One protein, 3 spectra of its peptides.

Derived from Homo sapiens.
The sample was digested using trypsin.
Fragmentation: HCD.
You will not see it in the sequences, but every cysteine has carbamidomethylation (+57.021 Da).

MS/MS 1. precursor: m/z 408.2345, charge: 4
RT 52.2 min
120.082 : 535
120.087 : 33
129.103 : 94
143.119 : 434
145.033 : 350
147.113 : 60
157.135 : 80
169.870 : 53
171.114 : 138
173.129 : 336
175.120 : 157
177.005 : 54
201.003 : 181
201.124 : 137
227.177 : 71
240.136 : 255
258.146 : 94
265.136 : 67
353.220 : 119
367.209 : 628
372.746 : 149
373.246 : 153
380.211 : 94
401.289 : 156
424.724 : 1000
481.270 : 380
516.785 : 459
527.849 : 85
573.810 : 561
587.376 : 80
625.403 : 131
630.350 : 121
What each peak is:
ion	m/z
y1 +R	175.120
y6^2+	367.209
y7^2+ +D	424.724
y8^2+ +I	481.270
y9^2+ +A	516.785
y10^2+ +N	573.810
y11^2+ +I	630.350
b2 +AV	171.114
b3 +S	258.146
b3-H2O	240.136
b4-H2O	353.220
a2	143.119
int SL-CO	173.129
int SL	201.124
int LI	227.177
immonium F	120.082
Candidate: AVSLINAIDTGRFPR (prob. 99%)

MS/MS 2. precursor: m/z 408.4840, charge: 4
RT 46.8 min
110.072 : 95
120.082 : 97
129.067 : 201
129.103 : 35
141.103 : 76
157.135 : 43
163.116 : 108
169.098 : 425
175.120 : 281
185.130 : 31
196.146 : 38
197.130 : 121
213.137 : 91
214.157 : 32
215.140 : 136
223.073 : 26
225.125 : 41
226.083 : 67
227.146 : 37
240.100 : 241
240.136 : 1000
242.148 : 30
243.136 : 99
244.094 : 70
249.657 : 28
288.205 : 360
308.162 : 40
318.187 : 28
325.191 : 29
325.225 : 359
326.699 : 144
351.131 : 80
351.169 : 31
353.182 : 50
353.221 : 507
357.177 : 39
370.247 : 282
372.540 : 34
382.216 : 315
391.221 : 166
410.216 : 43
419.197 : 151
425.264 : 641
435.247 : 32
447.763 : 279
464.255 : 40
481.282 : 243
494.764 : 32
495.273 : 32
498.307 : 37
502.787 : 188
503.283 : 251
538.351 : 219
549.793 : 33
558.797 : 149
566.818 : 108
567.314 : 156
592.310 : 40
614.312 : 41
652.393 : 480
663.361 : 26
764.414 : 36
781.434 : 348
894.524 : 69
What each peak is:
ion	m/z
y1 +R	175.120
y2 +L	288.205
y3 +H	425.264
y3^2+	213.137
y4 +I	538.351
y5 +N	652.393
y5^2+	326.699
y6 +E	781.434
y6^2+	391.221
y7 +L	894.524
y7^2+	447.763
b2 +PA	169.098
b3 +A	240.136
b4 +L	353.221
b5 +Q	481.282
y5-NH3^2+	318.187
y6-NH3	764.414
y6-H2O^2+	382.216
y8-H2O^2+	502.787
y8-NH3^2+	503.283
y9-H2O^2+	566.818
y9-NH3^2+	567.314
b5-NH3	464.255
b6-NH3	592.310
b12-H2O^2+	663.361
a2	141.103
a4	325.225
int AL-CO	157.135
int AL	185.130
int LE-CO	215.140
int LE-H2O	225.125
int EN-H2O	226.083
int LE	243.136
int EN	244.094
int LEN	357.177
immonium H	110.072
Candidate: PAALQQQLENIHLR (prob. 99%)

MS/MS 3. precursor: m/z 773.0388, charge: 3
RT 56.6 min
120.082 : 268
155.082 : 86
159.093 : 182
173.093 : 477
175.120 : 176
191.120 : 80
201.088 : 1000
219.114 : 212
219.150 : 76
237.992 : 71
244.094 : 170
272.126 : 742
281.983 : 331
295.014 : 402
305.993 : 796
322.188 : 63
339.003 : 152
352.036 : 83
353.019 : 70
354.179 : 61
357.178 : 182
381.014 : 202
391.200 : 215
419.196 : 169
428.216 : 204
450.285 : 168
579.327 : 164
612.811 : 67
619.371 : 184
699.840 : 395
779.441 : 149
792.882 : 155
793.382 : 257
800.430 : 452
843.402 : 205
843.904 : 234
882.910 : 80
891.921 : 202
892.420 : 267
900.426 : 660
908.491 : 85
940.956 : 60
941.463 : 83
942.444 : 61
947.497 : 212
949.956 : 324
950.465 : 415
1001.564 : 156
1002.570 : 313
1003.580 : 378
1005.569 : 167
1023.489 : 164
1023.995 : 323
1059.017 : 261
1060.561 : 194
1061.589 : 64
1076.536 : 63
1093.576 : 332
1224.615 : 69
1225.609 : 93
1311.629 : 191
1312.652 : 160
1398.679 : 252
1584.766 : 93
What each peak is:
ion	m/z
y1 +R	175.120
y2 +F	322.188
y3 +K	450.285
y4 +E	579.327
y6 +TV	779.441
y7 +E	908.491
y9 +GQ	1093.576
y10 +M	1224.615
y10^2+	612.811
y11 +S	1311.629
y12 +S	1398.679
y12^2+	699.840
y13 +W	1584.766
y13^2+	792.882
y14^2+ +T	843.402
y15^2+ +N	900.426
y16^2+ +V	949.956
y17^2+ +F	1023.489
y18^2+ +A	1059.017
b2 +AE	201.088
b3 +A	272.126
b4 +F	419.196
y9-NH3	1076.536
y15-NH3^2+	891.921
y16-H2O^2+	940.956
y16-NH3^2+	941.463
a2	173.093
a4	391.200
int AF-CO	191.120
int AF	219.114
immonium F	120.082
immonium W	159.093
y13^2+ isotope	793.382
y14^2+ isotope	843.904
y15-NH3^2+ isotope	892.420
y16^2+ isotope	950.465
y17^2+ isotope	1023.995
y10 isotope	1225.609
Candidate: AEAFVNTWSSMGQETVEKFR (prob. 99%)

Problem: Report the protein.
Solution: COMM domain-containing protein 10 (COMMD10, Q9Y6G5).

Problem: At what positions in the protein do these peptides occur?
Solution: AVSLINAIDTGRFPR (18-32), PAALQQQLENIHLR (89-102), AEAFVNTWSSMGQETVEKFR (106-125).

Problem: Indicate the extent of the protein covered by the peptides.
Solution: 49 of 202 residues, which is 24%.